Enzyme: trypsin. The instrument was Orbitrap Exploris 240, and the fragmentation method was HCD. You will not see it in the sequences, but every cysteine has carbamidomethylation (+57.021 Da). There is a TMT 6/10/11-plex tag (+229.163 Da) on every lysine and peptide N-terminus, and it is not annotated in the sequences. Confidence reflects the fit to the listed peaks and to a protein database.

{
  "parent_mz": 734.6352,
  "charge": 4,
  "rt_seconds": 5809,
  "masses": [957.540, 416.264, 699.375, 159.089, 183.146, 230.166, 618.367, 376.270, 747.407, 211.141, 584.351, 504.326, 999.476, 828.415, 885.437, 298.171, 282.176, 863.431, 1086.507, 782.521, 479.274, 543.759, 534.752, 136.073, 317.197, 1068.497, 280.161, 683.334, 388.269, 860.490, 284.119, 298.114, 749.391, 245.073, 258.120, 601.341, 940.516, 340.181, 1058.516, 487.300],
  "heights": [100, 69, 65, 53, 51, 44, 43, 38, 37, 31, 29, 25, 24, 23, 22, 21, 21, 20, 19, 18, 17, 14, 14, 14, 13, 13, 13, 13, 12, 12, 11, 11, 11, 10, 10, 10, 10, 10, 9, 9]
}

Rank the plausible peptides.
SVPADEGNSPLSPLAWQPLENQK (prob. 99%)

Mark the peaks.
957.540: y6
416.264: b2
699.375: b5
159.089: imm(W)
183.146: int PL-CO
230.166: whole tag
618.367: y3
376.270: y1
747.407: y4
211.141: int PL
584.351: b4
504.326: y2
999.476: b8
828.415: b6
885.437: b7
298.171: int SPL
282.176: int PLA
1086.507: b9
479.274: y6++
317.197: b1
1068.497: b9-H2O
280.161: int SPL-H2O
388.269: a2
860.490: y5
284.119: int PAD
245.073: int DE
258.120: int AW
601.341: y3-NH3
940.516: y6-NH3
340.181: int PLE
1058.516: a9
487.300: y2-NH3